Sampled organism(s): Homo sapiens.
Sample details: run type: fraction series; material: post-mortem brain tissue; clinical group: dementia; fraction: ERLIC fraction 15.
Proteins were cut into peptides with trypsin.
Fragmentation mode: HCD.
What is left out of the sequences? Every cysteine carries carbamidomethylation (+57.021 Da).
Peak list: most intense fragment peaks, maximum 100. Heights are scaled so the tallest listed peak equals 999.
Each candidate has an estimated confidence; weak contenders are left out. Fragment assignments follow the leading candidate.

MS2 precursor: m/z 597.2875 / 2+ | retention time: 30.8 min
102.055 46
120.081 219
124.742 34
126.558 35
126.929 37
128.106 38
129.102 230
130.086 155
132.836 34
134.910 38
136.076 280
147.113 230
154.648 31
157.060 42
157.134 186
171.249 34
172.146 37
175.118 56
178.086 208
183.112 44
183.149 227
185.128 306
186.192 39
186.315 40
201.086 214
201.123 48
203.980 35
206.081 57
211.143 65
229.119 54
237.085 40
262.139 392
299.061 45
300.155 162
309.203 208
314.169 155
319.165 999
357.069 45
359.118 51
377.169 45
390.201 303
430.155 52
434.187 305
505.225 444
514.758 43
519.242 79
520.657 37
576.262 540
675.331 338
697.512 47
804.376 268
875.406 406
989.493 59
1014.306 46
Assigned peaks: 147.113 y1 +K; 262.139 y2 +D; 377.169 y3 +D; 434.187 y4 +G; 505.225 y5 +A; 576.262 y6 +A; 675.331 y7 +V; 804.376 y8 +E; 875.406 y9 +A; 206.081 b1 +[+42.0106]-Y; 319.165 b2 +L; 390.201 b3 +A; 519.242 b4 +E; 129.102 y1-H2O; 130.086 y1-NH3; 178.086 a1; 157.134 int. LA-CO; 185.128 int. LA; 201.086 int. AE; 201.123 int. EV-CO; 229.119 int. EV; 300.155 int. AEV; 314.169 int. LAE; 359.118 int. AGDD; 102.055 immonium E; 136.076 immonium Y
Sequence: [+42.0106]-YLAEVAAGDDK (prob. 99%)
Mods: acetylation on the N-terminus
Molecular formula: C52H80N12O20
Calculated mass: 1192.5612 Da
Precursor mass error: -0.6 ppm
Intensity explained: 79%
Bonds covered: 10 of 10
Protein: 14-3-3 protein zeta/delta (YWHAZ, P63104)
Neutral mass: 1192.560 Da
Order not fixed by the main ion series: none